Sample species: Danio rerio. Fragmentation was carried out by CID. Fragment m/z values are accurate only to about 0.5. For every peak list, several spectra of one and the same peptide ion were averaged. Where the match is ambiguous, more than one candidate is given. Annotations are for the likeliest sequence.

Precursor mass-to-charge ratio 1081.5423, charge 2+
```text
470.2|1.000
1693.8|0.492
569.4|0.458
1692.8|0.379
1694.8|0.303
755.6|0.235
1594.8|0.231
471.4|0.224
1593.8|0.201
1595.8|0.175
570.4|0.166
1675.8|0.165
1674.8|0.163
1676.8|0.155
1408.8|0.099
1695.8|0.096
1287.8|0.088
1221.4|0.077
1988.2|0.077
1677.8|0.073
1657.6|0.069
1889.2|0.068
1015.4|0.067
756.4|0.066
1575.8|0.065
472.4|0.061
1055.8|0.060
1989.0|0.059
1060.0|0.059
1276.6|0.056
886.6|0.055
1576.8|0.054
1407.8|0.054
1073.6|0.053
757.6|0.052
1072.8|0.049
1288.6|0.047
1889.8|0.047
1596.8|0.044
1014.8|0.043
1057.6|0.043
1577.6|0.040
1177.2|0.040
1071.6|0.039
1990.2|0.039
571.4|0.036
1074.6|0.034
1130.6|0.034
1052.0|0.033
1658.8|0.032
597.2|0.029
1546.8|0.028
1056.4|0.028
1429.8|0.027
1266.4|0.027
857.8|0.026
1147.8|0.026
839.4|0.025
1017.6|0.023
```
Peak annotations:
m/z 470.2: y4
m/z 569.4: y5
m/z 755.6: y6
m/z 886.6: y7
m/z 1014.8: y8
m/z 1287.8: y11
m/z 1276.6: b11
m/z 1407.8: b12
m/z 1593.8: b13
m/z 1692.8: b14
m/z 1889.2: b16
m/z 1988.2: b17
m/z 1130.6: b10-H2O
m/z 1575.8: b13-H2O
m/z 1674.8: b14-H2O
m/z 1072.8: p-H2O++
m/z 471.4: y4 iso1
m/z 570.4: y5 iso1
m/z 756.4: y6 iso1
m/z 1594.8: b13 iso1
m/z 1675.8: b14-H2O iso1
m/z 1693.8: b14 iso1
m/z 1989.0: b17 iso1
Top candidate: TLWTIMEGTDQMWVPVVR, 0.90
Modifications: none
Theoretical neutral mass: 2161.0700 Da
Bonds covered: 8 of 17
Order not shown by the fragments: T1-E7, G8-D10, P15-V16